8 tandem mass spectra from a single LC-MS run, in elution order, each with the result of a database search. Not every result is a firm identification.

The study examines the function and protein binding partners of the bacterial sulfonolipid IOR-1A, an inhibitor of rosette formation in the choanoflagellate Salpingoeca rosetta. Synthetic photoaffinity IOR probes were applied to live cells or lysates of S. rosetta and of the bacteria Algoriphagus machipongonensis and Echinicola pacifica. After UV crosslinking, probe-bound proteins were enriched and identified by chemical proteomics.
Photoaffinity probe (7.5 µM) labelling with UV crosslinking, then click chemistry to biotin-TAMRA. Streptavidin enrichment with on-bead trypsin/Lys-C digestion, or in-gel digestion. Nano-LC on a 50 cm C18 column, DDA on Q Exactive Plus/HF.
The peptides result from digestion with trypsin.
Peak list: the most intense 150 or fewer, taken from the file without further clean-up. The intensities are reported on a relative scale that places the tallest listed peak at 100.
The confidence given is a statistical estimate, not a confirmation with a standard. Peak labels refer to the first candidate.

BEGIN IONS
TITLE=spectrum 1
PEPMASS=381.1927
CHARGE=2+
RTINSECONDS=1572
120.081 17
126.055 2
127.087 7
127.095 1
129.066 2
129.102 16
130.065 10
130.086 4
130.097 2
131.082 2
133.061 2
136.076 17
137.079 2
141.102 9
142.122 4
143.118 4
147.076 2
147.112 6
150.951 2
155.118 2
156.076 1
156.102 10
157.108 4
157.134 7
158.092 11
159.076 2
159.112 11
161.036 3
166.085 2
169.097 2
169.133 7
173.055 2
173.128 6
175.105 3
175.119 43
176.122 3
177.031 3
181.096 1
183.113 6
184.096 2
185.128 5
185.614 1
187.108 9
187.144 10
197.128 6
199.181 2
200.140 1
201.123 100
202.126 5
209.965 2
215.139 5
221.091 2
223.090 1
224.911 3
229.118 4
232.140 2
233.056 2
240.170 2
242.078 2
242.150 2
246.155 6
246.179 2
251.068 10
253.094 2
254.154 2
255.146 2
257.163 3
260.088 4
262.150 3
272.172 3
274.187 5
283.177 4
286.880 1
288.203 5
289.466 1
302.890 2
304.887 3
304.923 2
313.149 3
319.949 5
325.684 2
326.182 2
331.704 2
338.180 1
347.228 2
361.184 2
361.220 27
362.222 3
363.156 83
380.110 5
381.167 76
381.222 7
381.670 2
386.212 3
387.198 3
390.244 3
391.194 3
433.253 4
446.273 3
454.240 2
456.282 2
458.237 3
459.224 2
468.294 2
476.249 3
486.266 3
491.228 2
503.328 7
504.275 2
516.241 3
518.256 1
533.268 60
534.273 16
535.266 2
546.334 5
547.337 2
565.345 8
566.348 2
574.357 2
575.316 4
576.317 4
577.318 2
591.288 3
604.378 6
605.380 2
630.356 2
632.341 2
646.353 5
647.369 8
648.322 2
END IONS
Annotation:
- y1-H2O, 157.108
- y1-NH3, 158.092
- y1, 175.119
- y1+i, 176.122
- a2, 201.123
- a2+i, 202.126
- b2, 229.118
- internal GDS-H2O, 242.078
- y2-NH3, 257.163
- internal GDS, 260.088
- y2, 274.187
- y3, 361.220
- y3+i, 362.222
- y4-H2O, 458.237
- y4-NH3, 459.224
- y4, 476.249
- y5-NH3, 516.241
- y5, 533.268
- y5+i, 534.273
- y6, 646.353
Peptide call: DIGDSVR
Est. probability: 95%
Also possible: none
Calculated monoisotopic mass: 760.3715 Da
Intensity explained: 35%
Bond coverage: 6 of 6
Protein match: Uncharacterized protein (PTSG_05466, F2UBA7)
Residues: 162-168
Residues the ladder does not order: none

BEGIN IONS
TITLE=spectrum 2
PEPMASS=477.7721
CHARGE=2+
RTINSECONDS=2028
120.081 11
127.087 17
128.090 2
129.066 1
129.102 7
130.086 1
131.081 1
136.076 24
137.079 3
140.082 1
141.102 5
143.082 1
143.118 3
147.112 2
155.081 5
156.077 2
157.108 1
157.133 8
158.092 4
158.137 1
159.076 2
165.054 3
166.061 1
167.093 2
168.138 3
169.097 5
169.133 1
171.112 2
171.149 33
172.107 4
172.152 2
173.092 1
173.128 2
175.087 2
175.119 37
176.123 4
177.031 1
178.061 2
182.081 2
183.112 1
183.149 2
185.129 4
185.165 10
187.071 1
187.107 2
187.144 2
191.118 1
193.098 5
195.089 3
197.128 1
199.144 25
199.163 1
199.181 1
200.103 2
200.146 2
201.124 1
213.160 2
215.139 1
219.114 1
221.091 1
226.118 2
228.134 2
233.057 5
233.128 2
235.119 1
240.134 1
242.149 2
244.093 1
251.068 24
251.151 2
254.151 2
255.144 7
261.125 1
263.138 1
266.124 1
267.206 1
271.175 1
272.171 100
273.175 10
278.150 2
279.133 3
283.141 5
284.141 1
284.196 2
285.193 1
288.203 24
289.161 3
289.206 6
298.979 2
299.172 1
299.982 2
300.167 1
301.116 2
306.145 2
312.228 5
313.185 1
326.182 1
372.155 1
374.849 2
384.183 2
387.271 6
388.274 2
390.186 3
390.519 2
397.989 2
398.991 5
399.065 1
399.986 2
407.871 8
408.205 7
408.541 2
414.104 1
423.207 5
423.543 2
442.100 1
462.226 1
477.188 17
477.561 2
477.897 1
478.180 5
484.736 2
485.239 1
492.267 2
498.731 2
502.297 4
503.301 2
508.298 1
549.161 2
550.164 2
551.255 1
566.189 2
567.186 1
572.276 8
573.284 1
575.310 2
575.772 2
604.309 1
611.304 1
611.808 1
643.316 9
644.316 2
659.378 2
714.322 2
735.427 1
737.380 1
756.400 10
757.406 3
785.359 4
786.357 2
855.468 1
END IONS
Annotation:
- internal AG, 129.066
- y1-H2O, 157.108
- internal LA-CO, 157.133
- y1-NH3, 158.092
- internal LA-CO+i, 158.137
- a2, 171.149
- a2+i, 172.152
- y1, 175.119
- y1+i, 176.123
- internal LA, 185.129
- internal VL-CO, 185.165
- b2, 199.144
- internal AGA, 200.103
- internal VL, 213.160
- internal LAG, 242.149
- internal AGD, 244.093
- y2-NH3, 255.144
- y2, 272.171
- y2+i, 273.175
- internal VLA, 284.196
- internal GAGD, 301.116
- b3, 312.228
- internal LAGA, 313.185
- y6, 572.276
- y6+i, 573.284
- y7, 643.316
- y7+i, 644.316
- y8, 756.400
- y8+i, 757.406
- y9, 855.468
Peptide call: VVLAGAGDPR
Est. probability: 55%
Also possible: none of these (45%)

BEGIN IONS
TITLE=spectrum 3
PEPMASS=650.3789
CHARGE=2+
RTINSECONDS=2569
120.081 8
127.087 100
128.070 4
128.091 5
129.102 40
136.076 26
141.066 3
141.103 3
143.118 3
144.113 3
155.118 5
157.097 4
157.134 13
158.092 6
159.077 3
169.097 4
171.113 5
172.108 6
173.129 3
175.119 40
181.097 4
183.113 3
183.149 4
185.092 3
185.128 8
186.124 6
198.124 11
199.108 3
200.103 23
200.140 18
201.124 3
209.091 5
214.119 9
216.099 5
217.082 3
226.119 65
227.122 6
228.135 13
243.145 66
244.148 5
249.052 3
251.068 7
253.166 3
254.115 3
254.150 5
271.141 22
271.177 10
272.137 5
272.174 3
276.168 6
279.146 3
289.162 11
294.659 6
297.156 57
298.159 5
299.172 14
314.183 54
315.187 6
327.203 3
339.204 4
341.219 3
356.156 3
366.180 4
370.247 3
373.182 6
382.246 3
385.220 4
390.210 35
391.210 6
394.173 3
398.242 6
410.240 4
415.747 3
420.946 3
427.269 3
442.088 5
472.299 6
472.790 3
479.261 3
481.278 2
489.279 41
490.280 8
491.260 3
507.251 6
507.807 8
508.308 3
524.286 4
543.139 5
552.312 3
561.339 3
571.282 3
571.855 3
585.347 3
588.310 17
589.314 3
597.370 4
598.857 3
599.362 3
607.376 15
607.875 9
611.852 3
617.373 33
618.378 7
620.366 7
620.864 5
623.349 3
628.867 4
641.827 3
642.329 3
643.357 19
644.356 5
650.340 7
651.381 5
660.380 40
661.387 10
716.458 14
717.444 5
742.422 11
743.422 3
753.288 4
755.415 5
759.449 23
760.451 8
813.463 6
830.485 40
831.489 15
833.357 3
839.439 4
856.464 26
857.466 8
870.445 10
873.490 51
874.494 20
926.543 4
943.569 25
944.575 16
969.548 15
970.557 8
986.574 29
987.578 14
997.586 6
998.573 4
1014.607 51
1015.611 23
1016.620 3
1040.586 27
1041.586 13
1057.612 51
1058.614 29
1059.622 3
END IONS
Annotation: -
Peptide call: no peptide assigned

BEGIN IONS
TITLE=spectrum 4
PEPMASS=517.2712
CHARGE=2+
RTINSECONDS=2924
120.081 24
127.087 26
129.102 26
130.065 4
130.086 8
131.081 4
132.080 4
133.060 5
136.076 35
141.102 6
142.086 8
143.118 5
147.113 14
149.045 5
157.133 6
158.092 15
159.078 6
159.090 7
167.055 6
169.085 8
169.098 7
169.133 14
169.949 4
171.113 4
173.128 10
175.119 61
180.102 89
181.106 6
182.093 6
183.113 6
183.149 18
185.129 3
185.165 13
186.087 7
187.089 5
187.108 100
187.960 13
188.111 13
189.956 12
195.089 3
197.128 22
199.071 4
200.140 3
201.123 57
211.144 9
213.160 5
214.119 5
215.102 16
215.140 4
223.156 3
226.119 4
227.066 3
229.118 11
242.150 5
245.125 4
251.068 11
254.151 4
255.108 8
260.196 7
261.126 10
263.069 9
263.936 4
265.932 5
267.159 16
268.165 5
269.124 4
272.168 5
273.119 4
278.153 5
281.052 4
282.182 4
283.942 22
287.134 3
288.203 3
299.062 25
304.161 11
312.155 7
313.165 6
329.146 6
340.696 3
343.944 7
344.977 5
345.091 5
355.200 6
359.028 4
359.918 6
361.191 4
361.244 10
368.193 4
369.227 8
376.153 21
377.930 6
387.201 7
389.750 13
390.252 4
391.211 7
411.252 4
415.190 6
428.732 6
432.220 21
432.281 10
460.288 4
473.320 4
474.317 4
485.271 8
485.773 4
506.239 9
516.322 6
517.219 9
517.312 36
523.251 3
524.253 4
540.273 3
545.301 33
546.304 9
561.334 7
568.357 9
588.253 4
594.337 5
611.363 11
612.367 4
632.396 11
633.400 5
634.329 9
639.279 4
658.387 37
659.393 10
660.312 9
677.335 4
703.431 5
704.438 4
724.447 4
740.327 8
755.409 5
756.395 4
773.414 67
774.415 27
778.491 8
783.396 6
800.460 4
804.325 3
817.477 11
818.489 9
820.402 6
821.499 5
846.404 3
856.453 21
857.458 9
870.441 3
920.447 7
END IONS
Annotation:
- y1-NH3, 158.092
- y1, 175.119
- b2-CH4SO, 197.128
- b2, 261.126
- y2-NH3, 287.134
- y2, 304.161
- b3-CH4SO, 312.155
- b3, 376.153
- y3-NH3, 415.190
- y3, 432.220
- precursor-CH4SO²⁺, 485.271
- precursor-CH4SO²⁺+i, 485.773
- y4, 545.301
- y4+i, 546.304
- y5, 658.387
- y5+i, 659.393
- y6-H2O, 755.409
- y6, 773.414
- y6+i, 774.415
- y7-CH4SO, 856.453
- y7-CH4SO+i, 857.458
- y7, 920.447
Peptide call: LM(ox)DLLQER
Est. probability: 99%
Also possible: none
Calculated monoisotopic mass: 1032.5274 Da
Intensity explained: 26%
Bond coverage: 7 of 7
Protein match: General vesicular transport factor p115 (PTSG_05951, F2UD91)
Residues: 166-173
Residues the ladder does not order: none
Probably mixed in: DVNASIATIK (2+), giving y1 147.113, b2 215.102, y2 260.196, b3 329.146, y3 361.244, y4 432.281, y6 632.396, y7 703.431, y8 817.477

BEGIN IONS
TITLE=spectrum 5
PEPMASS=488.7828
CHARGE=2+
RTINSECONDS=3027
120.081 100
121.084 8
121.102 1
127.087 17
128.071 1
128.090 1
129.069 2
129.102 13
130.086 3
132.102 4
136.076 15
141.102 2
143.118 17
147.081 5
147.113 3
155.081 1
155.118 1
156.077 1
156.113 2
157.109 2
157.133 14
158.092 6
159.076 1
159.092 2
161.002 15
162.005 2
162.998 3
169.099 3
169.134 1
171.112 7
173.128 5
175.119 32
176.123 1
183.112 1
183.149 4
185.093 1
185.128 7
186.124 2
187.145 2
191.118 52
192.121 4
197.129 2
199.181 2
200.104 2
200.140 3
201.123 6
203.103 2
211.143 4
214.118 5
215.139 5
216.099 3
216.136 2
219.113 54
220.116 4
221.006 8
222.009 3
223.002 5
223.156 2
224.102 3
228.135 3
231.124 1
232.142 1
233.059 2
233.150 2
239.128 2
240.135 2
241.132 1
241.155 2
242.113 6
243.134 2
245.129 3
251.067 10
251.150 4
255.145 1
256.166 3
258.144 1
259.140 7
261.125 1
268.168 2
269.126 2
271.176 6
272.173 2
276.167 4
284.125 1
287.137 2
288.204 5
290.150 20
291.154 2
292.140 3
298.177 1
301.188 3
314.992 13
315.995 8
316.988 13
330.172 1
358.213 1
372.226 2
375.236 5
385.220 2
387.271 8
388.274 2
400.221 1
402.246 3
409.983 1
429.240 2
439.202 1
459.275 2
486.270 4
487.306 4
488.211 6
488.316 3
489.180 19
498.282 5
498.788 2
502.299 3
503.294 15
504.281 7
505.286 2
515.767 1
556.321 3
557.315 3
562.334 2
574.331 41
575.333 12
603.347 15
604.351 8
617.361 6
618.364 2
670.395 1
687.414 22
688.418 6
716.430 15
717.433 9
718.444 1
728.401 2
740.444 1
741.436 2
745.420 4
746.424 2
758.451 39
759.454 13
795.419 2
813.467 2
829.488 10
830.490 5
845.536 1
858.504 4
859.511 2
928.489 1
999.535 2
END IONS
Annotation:
- Imm-F, 120.081
- Imm-F+i, 121.084
- y1-H2O, 157.109
- internal AL-CO, 157.133
- y1-NH3, 158.092
- y1, 175.119
- y1+i, 176.123
- internal AL, 185.128
- a2, 191.118
- a2+i, 192.121
- internal NT, 216.099
- b2, 219.113
- b2+i, 220.116
- y4²⁺, 231.124
- internal AAL, 256.166
- y2-NH3, 259.140
- internal ANT-H2O, 269.126
- y2, 276.167
- internal ANT, 287.137
- b3, 290.150
- b3+i, 291.154
- b4-H2O, 385.220
- internal IANT, 400.221
- y5-H2O, 556.321
- y5, 574.331
- y5+i, 575.333
- y6, 687.414
- y6+i, 688.418
- y7-H2O, 740.444
- y7, 758.451
- y7+i, 759.454
- y8, 829.488
- y8+i, 830.490
Peptide call: FAALIANTR
Est. probability: 75%
Also possible: FAALAINTR (15%)
The peaks leave doubt about the order of one residue pair.

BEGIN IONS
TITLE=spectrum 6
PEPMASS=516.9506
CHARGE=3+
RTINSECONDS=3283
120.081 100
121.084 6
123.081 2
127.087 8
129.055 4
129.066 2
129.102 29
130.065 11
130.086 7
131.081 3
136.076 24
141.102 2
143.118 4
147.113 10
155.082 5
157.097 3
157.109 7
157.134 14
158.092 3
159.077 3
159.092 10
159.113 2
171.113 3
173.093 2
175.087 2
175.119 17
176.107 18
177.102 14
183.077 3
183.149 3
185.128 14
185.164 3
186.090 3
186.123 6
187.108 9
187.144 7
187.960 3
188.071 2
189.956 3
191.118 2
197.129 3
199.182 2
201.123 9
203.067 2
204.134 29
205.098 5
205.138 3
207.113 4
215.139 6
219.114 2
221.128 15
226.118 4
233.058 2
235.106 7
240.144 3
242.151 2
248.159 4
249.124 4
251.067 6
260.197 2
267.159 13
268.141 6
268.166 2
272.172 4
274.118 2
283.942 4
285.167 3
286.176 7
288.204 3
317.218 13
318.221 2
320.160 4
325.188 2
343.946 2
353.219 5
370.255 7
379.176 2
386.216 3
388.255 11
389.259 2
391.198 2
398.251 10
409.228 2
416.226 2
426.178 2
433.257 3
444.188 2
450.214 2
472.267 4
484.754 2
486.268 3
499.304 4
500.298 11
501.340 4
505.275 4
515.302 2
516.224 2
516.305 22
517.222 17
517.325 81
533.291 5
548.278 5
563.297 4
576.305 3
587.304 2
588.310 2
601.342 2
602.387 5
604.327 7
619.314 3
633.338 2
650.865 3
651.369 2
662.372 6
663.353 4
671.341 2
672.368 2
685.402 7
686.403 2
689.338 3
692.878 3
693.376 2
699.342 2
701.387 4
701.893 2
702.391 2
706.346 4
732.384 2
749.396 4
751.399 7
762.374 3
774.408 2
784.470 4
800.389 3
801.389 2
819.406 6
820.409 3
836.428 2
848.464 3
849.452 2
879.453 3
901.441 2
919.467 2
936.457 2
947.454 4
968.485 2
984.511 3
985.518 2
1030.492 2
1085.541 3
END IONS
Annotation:
- Imm-F, 120.081
- Imm-F+i, 121.084
- y1-H2O, 129.102
- y1-NH3, 130.086
- y1, 147.113
- y3²⁺, 159.113
- y2-H2O, 186.123
- y2-NH3, 187.108
- y2, 204.134
- y2+i, 205.138
- a2, 221.128
- internal AIG, 242.151
- b2, 249.124
- internal TLA-H2O, 268.166
- internal TLA, 286.176
- y3, 317.218
- y3+i, 318.221
- y4, 388.255
- y4+i, 389.259
- internal TLRD, 486.268
- b4-H2O, 500.298
- y5, 501.340
- y6, 602.387
- b5, 633.338
- y12²⁺, 650.865
- y12²⁺+i, 651.369
- y13²⁺, 701.387
- y13²⁺+i, 701.893
- y13²⁺+2i, 702.391
- b6, 762.374
- b7, 819.406
- b7+i, 820.409
- a8, 919.467
- b8, 947.454
- b9-H2O, 1030.492
Peptide call: FTLRDEGQTLAIGK
Est. probability: 99%
Also possible: none
Calculated monoisotopic mass: 1547.8308 Da
Intensity explained: 34%
Bond coverage: 11 of 13
Protein match: Eukaryotic polypeptide chain release factor 3 (PTSG_07771, F2UGA4)
Residues: 642-655
Residues the ladder does not order: L3-D5

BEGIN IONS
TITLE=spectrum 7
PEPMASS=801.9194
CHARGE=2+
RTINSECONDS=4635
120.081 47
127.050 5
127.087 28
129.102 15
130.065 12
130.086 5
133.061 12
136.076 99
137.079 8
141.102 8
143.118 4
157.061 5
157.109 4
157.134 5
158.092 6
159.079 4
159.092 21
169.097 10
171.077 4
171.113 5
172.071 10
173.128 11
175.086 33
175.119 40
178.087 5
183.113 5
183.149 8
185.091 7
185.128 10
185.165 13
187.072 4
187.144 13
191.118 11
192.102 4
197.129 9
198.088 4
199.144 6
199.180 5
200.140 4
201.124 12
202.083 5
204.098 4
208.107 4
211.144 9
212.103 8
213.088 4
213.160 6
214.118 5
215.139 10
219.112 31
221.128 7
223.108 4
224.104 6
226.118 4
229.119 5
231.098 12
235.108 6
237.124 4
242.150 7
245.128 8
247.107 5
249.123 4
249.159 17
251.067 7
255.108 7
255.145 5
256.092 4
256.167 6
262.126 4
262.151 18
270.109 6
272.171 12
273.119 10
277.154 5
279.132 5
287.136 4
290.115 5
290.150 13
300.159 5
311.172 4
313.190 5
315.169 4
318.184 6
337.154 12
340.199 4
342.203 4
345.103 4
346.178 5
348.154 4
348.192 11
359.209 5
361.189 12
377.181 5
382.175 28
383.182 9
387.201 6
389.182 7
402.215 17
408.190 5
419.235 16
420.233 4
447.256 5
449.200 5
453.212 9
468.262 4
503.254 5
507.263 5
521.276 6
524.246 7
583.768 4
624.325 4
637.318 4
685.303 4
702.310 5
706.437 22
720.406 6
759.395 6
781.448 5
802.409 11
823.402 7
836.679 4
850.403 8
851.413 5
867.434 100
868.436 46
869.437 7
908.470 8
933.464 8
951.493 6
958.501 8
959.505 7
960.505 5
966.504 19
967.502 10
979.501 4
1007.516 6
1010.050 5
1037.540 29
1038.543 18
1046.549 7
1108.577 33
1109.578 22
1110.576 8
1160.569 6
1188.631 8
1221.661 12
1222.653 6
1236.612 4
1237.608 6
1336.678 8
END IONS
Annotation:
- Imm-F, 120.081
- Imm-Y, 136.076
- Imm-Y+i, 137.079
- internal AV-CO, 143.118
- y1-H2O, 157.109
- internal IA-CO, 157.134
- y1-NH3, 158.092
- internal AV, 171.113
- y1, 175.119
- internal PS, 185.091
- internal IA, 185.128
- a2, 191.118
- internal VP, 197.129
- b2, 219.112
- internal AY, 235.108
- internal AAV, 242.150
- internal PF, 245.128
- internal YI-CO, 249.159
- internal IAA, 256.167
- internal YI, 277.154
- internal TPF, 346.178
- internal PSY, 348.154
- internal AYI, 348.192
- b3, 382.175
- b3+i, 383.182
- y3-NH3, 402.215
- y3, 419.235
- internal PSYT, 449.200
- y7-NH3, 850.403
- y7-NH3+i, 851.413
- y7, 867.434
- y7+i, 868.436
- y7+2i, 869.437
- y8, 966.504
- y8+i, 967.502
- y9, 1037.540
- y9+i, 1038.543
- y10, 1108.577
- y10+i, 1109.578
- y10+2i, 1110.576
- y11, 1221.661
Peptide call: FAYIAAVPSYTPFR
Est. probability: 98%
Also possible: none
Calculated monoisotopic mass: 1601.8242 Da
Intensity explained: 48%
Bond coverage: 8 of 13
Protein match: CW-type domain-containing protein (PTSG_02738, F2U362)
Residues: 924-937
Residues the ladder does not order: F1-A2, P8-T11, P12-F13

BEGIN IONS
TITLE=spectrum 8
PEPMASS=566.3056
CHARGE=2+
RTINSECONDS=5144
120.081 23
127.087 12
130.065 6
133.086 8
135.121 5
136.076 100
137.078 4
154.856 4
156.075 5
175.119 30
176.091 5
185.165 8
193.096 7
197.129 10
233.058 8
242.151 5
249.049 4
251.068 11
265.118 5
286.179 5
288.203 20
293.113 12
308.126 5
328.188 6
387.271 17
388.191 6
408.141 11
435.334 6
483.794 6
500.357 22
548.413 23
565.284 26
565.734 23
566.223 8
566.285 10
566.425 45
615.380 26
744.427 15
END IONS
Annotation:
- Imm-Y, 136.076
- Imm-Y+i, 137.078
- y1, 175.119
- a2, 197.129
- internal YE-CO, 265.118
- y2, 288.203
- internal YE, 293.113
- internal DLV, 328.188
- y3, 387.271
- b3, 388.191
- internal YED, 408.141
- y4, 500.357
- y5, 615.380
- y6, 744.427
Peptide call: (pyro)-QLYEDLVLR
Est. probability: 95%
Also possible: none
Calculated monoisotopic mass: 1130.5972 Da
Intensity explained: 51%
Bond coverage: 6 of 8
Protein match: protein-tyrosine-phosphatase (PTSG_00947, F2TXY6)
Residues: 524-532
Residues the ladder does not order: Q1-Y3